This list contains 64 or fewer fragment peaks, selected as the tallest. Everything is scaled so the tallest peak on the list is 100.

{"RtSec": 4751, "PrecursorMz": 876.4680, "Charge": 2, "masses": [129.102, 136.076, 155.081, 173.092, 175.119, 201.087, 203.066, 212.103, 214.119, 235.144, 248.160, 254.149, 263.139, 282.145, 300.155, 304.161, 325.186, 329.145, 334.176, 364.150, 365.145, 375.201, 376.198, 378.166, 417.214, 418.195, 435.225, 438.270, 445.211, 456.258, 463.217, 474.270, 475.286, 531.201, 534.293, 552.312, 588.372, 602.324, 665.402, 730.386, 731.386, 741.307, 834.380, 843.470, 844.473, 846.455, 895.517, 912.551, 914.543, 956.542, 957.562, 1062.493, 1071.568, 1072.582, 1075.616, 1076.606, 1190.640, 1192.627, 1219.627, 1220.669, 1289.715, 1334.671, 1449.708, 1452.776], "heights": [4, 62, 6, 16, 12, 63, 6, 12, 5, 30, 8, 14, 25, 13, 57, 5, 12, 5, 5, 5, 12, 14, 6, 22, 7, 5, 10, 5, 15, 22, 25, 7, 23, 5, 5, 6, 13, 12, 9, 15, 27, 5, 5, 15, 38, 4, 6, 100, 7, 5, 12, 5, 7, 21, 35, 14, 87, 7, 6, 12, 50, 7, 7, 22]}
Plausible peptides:
  EAVYVDYPNIINLTK (prob. 99%)
Modifications: none; Calculated mass: 1750.9142 Da; Precursor mass error: +4.2 ppm; Explained intensity: 66%; Backbone bonds with an ion: 9 of 14; Taxon: Drosophila melanogaster
Annotation: 248.160 [y2], 475.286 [y4], 588.372 [y5], 912.551 [y8], 1075.616 [y9], 1190.640 [y10], 1289.715 [y11], 1452.776 [y12], 201.087 [b2], 300.155 [b3], 463.217 [b4], 129.102 [y1-18], 895.517 [y8-17], 282.145 [b3-18], 445.211 [b4-18], 173.092 [a2], 435.225 [a4], 212.103 [internal PN], 235.144 [internal VY-28], 263.139 [internal VY], 325.186 [internal PNI], 334.176 [internal AVY], 378.166 [internal YVD], 438.270 [internal PNII], 552.312 [internal PNIIN], 665.402 [internal PNIINL], 136.076 [imm Y]
Likely also present: SDVNDFDIIQQVAER, 2+, precursor 874.93. Ions: 175.119 [y1], 203.066 [b2], 304.161 [y2], 375.201 [y3], 474.270 [y4], 531.201 [b5], 602.324 [y5], 730.386 [y6], 843.470 [y7]

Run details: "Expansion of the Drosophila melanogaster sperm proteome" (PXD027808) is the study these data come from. Species sampled: Drosophila melanogaster. Experimental condition: strain: w1118; material: sperm from seminal vesicles; time: 7 days old; medium: cornmeal medium. Digest: trypsin. What were the spectra measured on? Q Exactive.